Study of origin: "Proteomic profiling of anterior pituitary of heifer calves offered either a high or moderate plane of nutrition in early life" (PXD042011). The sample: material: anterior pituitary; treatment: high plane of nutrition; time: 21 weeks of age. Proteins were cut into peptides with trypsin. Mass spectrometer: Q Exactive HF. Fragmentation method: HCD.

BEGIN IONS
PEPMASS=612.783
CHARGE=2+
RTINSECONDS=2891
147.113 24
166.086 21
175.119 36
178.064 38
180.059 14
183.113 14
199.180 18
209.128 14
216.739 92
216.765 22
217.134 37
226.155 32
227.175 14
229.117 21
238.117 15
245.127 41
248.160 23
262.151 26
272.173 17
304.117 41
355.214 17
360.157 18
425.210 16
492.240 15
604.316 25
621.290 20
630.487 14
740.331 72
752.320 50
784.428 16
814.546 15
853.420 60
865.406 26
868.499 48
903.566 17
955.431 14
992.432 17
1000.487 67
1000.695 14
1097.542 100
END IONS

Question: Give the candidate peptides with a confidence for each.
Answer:
* LDMLMETESR (0.99)

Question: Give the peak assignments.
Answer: {"175.12": "y(1)", "262.15": "y(2)", "492.24": "y(4)", "621.29": "y(5)", "752.32": "y(6)", "865.41": "y(7)", "229.12": "b(2)", "360.16": "b(3)", "245.13": "y(2)-NH3"}

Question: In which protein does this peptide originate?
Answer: Lysosomal alpha-glucosidase (GAA, Q9MYM4), residues 156 to 165.

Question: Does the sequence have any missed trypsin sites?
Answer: Missed cleavages: none.